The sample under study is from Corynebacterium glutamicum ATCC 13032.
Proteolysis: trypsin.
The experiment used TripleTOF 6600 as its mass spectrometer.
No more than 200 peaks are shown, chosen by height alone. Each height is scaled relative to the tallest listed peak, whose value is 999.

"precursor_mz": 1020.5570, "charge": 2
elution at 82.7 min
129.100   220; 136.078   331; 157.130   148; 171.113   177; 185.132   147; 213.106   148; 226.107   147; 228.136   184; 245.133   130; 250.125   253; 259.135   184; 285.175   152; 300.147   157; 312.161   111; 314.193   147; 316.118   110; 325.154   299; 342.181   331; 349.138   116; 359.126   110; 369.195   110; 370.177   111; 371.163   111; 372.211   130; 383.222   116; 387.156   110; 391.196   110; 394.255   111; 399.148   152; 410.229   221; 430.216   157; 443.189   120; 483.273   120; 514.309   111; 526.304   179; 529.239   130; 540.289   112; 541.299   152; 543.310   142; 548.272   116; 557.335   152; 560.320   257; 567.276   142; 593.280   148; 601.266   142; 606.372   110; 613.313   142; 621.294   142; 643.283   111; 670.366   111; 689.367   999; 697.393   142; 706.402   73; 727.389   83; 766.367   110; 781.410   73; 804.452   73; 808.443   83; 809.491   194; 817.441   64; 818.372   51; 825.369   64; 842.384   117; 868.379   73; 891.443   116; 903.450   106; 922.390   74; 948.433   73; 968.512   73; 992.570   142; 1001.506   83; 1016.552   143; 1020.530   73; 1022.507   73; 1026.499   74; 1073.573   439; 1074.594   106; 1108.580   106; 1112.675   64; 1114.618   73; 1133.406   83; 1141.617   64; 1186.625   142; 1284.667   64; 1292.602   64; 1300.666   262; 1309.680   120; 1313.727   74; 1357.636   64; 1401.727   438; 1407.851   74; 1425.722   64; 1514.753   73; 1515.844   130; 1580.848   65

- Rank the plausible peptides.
  ALLNNLTNLGLVDEAAAATR [0.99]

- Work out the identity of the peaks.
  157.13: a2
185.13: b2
259.14: y2-NH3
316.12: internal DEA
342.18: internal LNN
387.16: internal DEAA
394.26: b4-H2O
526.30: b5
560.32: y6
689.37: y7
903.45: y9
1016.55: y10
1073.57: y11
1186.63: y12
1300.67: y13
1401.73: y14